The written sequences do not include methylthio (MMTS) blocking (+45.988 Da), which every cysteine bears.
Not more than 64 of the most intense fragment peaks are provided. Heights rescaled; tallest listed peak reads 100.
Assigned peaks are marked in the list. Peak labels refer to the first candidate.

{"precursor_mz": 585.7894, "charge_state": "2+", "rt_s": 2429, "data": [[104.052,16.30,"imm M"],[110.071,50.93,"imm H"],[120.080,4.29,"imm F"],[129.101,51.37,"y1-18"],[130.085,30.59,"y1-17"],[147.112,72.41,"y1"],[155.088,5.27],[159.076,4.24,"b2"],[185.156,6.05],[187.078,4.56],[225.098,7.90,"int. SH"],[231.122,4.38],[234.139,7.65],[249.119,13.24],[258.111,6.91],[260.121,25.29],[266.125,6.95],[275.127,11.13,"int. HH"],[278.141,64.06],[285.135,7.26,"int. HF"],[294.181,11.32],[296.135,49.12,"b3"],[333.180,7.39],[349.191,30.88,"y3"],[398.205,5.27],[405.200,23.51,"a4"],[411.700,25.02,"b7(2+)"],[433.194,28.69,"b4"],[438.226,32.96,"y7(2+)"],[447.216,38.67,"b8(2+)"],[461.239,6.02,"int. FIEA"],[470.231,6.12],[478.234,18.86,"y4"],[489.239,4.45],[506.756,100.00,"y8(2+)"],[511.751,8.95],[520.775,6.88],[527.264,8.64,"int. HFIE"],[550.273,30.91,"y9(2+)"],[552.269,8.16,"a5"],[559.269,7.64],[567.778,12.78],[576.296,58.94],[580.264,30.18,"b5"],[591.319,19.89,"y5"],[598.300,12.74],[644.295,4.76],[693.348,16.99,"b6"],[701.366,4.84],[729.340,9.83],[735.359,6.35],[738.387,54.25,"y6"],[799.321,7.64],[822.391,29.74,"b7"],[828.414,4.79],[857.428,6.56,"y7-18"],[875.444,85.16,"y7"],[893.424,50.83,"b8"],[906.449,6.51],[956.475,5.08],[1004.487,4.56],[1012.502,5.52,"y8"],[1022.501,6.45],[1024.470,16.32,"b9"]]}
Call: ASHHFIEAMK (confidence 99%)
PTMs: none
Theoretical neutral mass: 1169.5652 Da
Bond coverage: 9 of 9
Source protein: Gamma-glutamyltranspeptidase (HPBE_LOCUS16606, A0A3P8BLR6)
Taxon: Heligmosomoides polygyrus
Stretches of unproven order: none

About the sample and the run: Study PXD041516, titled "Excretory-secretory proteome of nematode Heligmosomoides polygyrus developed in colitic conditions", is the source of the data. Sample from Heligmosomoides polygyrus bakeri. Proteolytic enzyme: trypsin. The data come from LTQ Orbitrap Elite.